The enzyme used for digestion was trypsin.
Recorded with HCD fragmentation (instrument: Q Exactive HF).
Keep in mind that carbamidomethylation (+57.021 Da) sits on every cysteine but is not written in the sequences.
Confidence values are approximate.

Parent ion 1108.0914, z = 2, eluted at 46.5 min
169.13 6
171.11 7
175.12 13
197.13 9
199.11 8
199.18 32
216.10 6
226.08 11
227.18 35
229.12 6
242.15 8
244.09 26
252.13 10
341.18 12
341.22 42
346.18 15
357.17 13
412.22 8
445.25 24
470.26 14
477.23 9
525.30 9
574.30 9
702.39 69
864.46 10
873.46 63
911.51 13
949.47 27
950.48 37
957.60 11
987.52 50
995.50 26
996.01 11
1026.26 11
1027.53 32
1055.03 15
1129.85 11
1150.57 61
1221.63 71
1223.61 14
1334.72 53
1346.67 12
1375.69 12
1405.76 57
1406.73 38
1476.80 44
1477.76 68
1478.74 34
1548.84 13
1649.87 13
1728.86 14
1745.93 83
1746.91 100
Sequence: IINEPTAAALAYGLDKEVGNR
Confidence in the match: 99%
Theoretical neutral mass: 2214.1644 Da | Precursor error: +1.7 ppm | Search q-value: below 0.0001 | Precursor neutral mass: 2214.168 Da
Interpreted peaks:
  175.12 y(1)
  346.18 y(3)
  445.25 y(4)
  574.30 y(5)
  702.39 y(6)
  987.52 y(9)
  1150.57 y(10)
  1221.63 y(11)
  1334.72 y(12)
  1405.76 y(13)
  1476.80 y(14)
  1745.93 y(17)
  873.46 y(17)++
  227.18 b(2)
  341.22 b(3)
  470.26 b(4)
  864.46 b(9)-NH3
  199.18 a(2)
  171.11 internal-GL
  199.11 internal-PT
  216.10 internal-NE-CO
  226.08 internal-NE-H2O
  229.12 internal-LD
  244.09 internal-NE
  341.18 internal-PTAA
  357.17 internal-INE
  412.22 internal-PTAAA
  525.30 internal-PTAAAL